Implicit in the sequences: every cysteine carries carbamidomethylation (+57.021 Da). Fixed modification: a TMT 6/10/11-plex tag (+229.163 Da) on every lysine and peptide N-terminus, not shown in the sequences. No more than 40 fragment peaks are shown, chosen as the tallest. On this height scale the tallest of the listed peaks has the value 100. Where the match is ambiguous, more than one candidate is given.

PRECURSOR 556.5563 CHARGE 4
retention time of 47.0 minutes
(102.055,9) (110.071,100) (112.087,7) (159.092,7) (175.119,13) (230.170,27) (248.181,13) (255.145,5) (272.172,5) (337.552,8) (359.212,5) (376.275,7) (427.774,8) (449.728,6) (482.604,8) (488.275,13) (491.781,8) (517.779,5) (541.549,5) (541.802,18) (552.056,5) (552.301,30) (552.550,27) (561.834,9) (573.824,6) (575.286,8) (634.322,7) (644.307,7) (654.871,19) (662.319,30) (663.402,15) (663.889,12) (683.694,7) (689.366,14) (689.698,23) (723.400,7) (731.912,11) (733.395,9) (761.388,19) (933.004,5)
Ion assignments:
- 175.119: y1
- 272.172: y2
- 427.774: y5^2+
- 337.552: y6^3+
- 731.912: y9^2+
- 488.275: y9^3+
- 933.004: y13^2+
- 359.212: b1
- 575.286: b3
- 662.319: b4
- 761.388: b5
- 449.728: b6^2+
- 683.694: b13^3+
- 255.145: y2-17
- 561.834: y7-17^2+
- 654.871: y8-17^2+
- 723.400: y9-17^2+
- 644.307: b4-18
- 634.322: a4
- 733.395: a5
- 552.056: p-18^4+
- 552.301: p-17^4+
- 102.055: Imm-E
- 110.071: Imm-H
- 112.087: Imm-R-17
- 159.092: Imm-W
- 230.170: intact tag
- 552.550: p-17^4+ isotope
Match: EESSVHWERPQKPR
Confidence in the match: firm
Modifications: only the fixed ones
Molecular formula: C92[13C]8H157N27[15N]2O28
Error: -0.0 ppm
Cleavages seen: 9 of 13
Protein match: Alpha-2-macroglobulin (A2M, A0A8C0PDB0)
Neutral mass: 2222.196 Da
Order not fixed by the main ion series: E2-S3, W7-E8, P10-K12

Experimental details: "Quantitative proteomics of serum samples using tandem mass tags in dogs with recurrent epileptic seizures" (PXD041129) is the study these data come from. Sample source (organism): Canis lupus. Experimental condition: material: serum. The digest was prepared with trypsin. Acquisition was done on Q Exactive.